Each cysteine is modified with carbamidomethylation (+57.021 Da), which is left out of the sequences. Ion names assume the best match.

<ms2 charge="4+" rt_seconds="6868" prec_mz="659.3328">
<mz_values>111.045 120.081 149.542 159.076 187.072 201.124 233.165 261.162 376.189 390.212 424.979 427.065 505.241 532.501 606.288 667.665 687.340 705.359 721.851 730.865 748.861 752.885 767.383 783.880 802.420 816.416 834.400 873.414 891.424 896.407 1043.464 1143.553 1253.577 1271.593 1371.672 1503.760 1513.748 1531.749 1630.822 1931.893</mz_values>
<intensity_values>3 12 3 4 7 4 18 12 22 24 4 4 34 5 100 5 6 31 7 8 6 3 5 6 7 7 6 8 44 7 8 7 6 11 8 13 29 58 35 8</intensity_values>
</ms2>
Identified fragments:
  120.081 F immonium
  159.076 int(SA)
  187.072 int(GE)
  201.124 int(VT)
  233.165 a2
  261.162 b2
  376.189 b3
  390.212 y3
  505.241 y4
  606.288 y5
  687.340 b11^2+
  705.359 y6
  721.851 b12-H2O^2+
  730.865 b12^2+
  834.400 y7
  873.414 y8-H2O
  891.424 y8
  1503.760 a13
  1513.748 b13-H2O
  1531.749 b13
  1630.822 b14
ID: FLDLFDKHELDSAVIGEVTDTNR
How sure: confident, 99%
Elemental formula: C116H180N30O40
Calculated mass: 2633.2973 Da
Precursor mass error: +1.8 ppm
Backbone bonds with an ion: 12 of 22
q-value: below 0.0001
From protein: Phosphoribosylformylglycinamidine synthase subunit PurL (purL, P65900)
Location: 334-356
Taxon: Staphylococcus aureus
Stretches of unproven order: F1-L2, L4-D11, T21-R23

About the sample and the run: The sample derives from Staphylococcus aureus. 100 µg protein reduced (DTT), alkylated (iodoacetamide), trypsin digested, C18 cleaned; 500 ng on 50 cm PepMap C18 nanoLC, 155 min gradient; Orbitrap Fusion Lumos DDA, HCD, MS1 120k, MS2 30k. Proteins were digested with trypsin. Spectrometer: Orbitrap Fusion Lumos.